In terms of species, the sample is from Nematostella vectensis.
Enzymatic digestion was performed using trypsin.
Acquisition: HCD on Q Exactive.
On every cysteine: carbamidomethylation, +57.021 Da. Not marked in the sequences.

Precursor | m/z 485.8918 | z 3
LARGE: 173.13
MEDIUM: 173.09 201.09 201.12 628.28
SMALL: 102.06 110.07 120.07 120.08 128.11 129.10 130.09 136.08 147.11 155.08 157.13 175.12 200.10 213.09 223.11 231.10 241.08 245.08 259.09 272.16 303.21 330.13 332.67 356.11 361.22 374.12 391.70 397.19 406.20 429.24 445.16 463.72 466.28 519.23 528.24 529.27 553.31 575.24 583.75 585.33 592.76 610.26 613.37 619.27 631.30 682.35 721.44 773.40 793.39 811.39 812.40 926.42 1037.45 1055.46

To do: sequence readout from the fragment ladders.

The precursor at m/z 485.8918, charge 3+, has a neutral mass of 1454.654 Da.

For the y series, read from the C-terminus and start from water plus a proton (19.018):
y1 175.12: +156.10 = R
y2 303.21: +128.09 = K
y3 466.28: +163.07 = Y
y4 553.31: +87.03 = S
y5 682.35: +129.04 = E
y6 811.39: +129.04 = E
y7 926.42: +115.03 = D
y8 1055.46: +129.04 = E
Last y -> MH+ (whole peptide): 400.20 = a gap that this step does not resolve

b-ion ladder, read starting at the N-terminus, from a single proton (1.007):
b2 201.12: +200.11 = a gap, perhaps L/I + S, or T + V
b3 272.16: +71.04 = A

From b 272.16, y 1055.46 and the neutral mass: 129.05 = E

The steps fix {200.11}AEEDEESYKR, where a mass stands for residues that they leave open.

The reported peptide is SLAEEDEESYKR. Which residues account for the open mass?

200.11 Da is SL, whose residues add up to 200.116.
The whole peptide comes to 1454.653 Da, against 1454.654 measured.

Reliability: 99%
Fragment assignments:
- 102.06: Imm-E
- 136.08: Imm-Y
- 173.09: internal AE-CO
- 173.13: a2
- 175.12: y1
- 201.09: internal AE
- 201.12: b2
- 231.10: internal EE-CO
- 241.08: internal EE-H2O
- 245.08: internal ED
- 259.09: internal EE
- 272.16: b3
- 303.21: y2
- 330.13: internal AEE
- 332.67: y5-H2O 2+
- 356.11: internal EED-H2O
- 374.12: internal EED
- 397.19: y6-H2O 2+
- 406.20: y6 2+
- 445.16: internal AEED
- 463.72: y7 2+
- 466.28: y3
- 519.23: y8-H2O 2+
- 528.24: y8 2+
- 553.31: y4
- 583.75: y9-H2O 2+
- 592.76: y9 2+
- 619.27: y10-H2O 2+
- 628.28: y10 2+
- 682.35: y5
- 793.39: y6-H2O
- 811.39: y6
- 926.42: y7
- 1037.45: y8-H2O
- 1055.46: y8